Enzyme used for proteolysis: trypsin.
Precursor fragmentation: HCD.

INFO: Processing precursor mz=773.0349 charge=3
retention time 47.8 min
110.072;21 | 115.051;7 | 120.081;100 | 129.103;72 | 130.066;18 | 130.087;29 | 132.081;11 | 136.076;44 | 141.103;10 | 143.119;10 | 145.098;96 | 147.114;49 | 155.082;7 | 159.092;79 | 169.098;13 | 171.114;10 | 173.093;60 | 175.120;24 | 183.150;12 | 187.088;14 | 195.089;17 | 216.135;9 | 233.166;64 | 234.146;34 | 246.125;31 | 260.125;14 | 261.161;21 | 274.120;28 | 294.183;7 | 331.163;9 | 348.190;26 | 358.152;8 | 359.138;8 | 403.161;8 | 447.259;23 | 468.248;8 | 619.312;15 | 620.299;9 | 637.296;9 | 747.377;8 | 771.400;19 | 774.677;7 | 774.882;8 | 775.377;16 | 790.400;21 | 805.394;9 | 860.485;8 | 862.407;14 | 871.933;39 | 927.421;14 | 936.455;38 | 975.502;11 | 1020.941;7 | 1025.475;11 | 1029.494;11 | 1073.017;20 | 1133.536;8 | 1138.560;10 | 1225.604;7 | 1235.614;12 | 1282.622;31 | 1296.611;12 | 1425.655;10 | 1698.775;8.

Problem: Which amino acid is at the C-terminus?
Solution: Lysine, written K.

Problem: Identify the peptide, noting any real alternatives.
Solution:
1) TASWEYSTRPIYGWGDVNSK (99%)

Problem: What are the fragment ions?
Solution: [(145.098, "a2"), (159.092, "Imm-W"), (129.103, "y1-H2O"), (173.093, "b2"), (147.114, "y1"), (136.076, "Imm-Y"), (871.933, "y15++"), (936.455, "y16++"), (234.146, "y2"), (246.125, "internal-SW-CO"), (130.087, "y1-NH3"), (274.120, "internal-SW"), (348.190, "y3"), (447.259, "y4"), (790.400, "y14++"), (1073.017, "y18++"), (619.312, "y6"), (862.407, "y8"), (260.125, "b3"), (927.421, "b16-NH3++"), (1235.614, "y11"), (1025.475, "y9"), (1029.494, "y17++"), (1138.560, "y10"), (331.163, "y3-NH3"), (216.135, "y2-H2O"), (805.394, "y7"), (403.161, "internal-SWE"), (359.138, "internal-WGD"), (155.082, "b2-H2O")]

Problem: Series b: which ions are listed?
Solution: b2 and b3.

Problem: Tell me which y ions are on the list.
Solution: y1, y2, y3, y4, y6, y7, y8, y9, y10, y11, y14, y15, y16, y17 and y18.

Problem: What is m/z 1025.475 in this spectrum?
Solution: The annotation at m/z 1025.475 is y9, which stands for the last 9 residues (YGWGDVNSK), charge 1+.